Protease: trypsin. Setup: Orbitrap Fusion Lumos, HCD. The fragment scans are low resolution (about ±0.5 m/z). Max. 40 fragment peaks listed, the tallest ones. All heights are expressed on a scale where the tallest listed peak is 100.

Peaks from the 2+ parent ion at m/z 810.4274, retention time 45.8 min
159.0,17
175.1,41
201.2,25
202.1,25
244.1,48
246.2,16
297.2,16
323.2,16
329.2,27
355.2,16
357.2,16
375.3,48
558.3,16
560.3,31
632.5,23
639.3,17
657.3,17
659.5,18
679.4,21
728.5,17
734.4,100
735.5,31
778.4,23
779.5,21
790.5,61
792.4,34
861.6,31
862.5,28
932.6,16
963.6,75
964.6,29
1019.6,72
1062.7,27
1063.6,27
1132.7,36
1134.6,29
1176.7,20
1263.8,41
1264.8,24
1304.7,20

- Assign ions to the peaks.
  734.4 y6, 963.6 y8, 375.3 y3, 244.1 b3, 175.1 y1, 1263.8 y11, 735.5 y6 isotope, 964.6 y8 isotope, 862.5 y7, 1062.7 y9, 329.2 a4, 1264.8 y11 isotope, 632.5 y11 2+, 1176.7 y10, 657.3 b7, 639.3 b7-H2O, 558.3 b6, 357.2 b4

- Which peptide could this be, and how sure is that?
  AGDISNVTKPFDISR
Conf.: 99%

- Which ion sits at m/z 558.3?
  The peak at m/z 558.3 is b6: the first 6 residues (AGDISN), charge 1+.

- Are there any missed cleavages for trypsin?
  No missed cleavages.

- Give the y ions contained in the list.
  y1, y3, y6, y7, y8, y9, y10 and y11.